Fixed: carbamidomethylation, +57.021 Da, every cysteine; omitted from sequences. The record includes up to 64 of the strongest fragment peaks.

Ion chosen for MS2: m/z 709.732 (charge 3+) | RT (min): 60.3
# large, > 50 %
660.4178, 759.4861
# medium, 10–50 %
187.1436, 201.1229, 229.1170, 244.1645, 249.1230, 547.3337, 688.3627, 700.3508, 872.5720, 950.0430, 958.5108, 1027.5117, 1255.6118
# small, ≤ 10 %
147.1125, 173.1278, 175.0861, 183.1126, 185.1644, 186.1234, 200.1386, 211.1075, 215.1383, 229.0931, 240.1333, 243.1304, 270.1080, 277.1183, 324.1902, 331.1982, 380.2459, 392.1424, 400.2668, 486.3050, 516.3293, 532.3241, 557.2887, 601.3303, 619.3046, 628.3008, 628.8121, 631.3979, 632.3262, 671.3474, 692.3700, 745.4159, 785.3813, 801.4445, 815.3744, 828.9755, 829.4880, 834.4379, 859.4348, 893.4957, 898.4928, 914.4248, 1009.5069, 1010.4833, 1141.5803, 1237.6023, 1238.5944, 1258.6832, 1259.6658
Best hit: EVLEKEGLENNIVIFRPK [0.99]
Molecular formula: C96H159N25O29 | Calculated monoisotopic mass: 2126.1736 Da | Matched intensity: 58% | Bonds covered: 12 of 17 | Measured neutral mass: 2126.174 Da
Peak assignments:
y1: 147.11
y2: 244.16
y3: 400.27
y4: 547.33
y5: 660.42
y6: 759.49
y6++: 380.25
y7: 872.57
y14++: 828.98
y15++: 893.50
y16++: 950.04
b2: 229.12
b8: 898.49
b10: 1141.58
b11: 1255.61
b11++: 628.30
b2-H2O: 211.11
b3-H2O: 324.19
b9-H2O: 1009.51
b11-H2O: 1237.60
b11-NH3: 1238.59
b11-H2O++: 619.30
a2: 201.12
internal-NN: 229.09
internal-VIFR: 516.33

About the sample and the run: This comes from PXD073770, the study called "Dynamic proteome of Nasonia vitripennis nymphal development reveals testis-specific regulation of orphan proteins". Source organism: Nasonia vitripennis. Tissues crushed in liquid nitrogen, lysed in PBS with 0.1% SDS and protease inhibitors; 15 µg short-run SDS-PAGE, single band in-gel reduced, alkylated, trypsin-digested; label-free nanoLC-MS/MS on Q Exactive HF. The proteins underwent trypsin digestion. Acquisition was done on Q Exactive HF.